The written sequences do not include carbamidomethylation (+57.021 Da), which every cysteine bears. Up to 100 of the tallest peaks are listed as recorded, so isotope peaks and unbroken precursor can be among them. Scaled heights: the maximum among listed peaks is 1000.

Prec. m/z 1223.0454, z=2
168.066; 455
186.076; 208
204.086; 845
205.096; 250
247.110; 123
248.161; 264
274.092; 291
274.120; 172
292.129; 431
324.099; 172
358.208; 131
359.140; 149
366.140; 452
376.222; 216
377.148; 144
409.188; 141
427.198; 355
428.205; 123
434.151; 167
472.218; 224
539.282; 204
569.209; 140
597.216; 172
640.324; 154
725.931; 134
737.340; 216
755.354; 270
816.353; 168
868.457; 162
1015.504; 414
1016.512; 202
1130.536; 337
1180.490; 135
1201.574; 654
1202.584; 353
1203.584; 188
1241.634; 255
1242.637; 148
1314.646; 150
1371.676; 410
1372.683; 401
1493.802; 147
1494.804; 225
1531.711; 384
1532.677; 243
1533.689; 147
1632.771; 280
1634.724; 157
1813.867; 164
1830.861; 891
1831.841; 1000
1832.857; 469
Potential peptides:
- FGSYCPTTCGIADFLS(+27.99)TYQTK (high)
Mods: formylation on S16
Molecular formula: C108H157N25O36S2
Calculated mass: 2444.0664 Da
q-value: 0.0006
Protein's organism: Homo sapiens
Precursor neutral mass: 2444.076 Da
Order not shown by the fragments: F1-G2, Y4-C5, P6-T7, T20-K21
Peak identities: 1830.861 y16 | 1201.574 y10 | 292.129 b3 | 1015.504 y8 | 1371.676 y12 | 1372.683 y12 isotope | 1531.711 y13 | 1202.584 y10 isotope | 1130.536 y9 | 1632.771 y14 | 755.354 y6 | 248.161 y2 | 205.096 b2 | 376.222 y3 | 737.340 y6-H2O | 539.282 y4 | 1016.512 y8 isotope | 1203.584 y10 2nd isotope | 324.099 internal YC | 274.120 b3-H2O | 597.216 b5-H2O | 1813.867 y16-NH3 | 868.457 y7 | 640.324 y5 | 1314.646 y11 | 359.140 internal CPT | 358.208 y3-H2O

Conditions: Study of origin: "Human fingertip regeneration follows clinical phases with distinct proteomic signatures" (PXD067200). The sample derives from Homo sapiens. Sample conditions: material: wound fluid; clinical group: fingertip amputation wound; treatment: silicone finger cap. Proteins were subjected to digestion with trypsin. For these measurements the instrument was Q Exactive HF.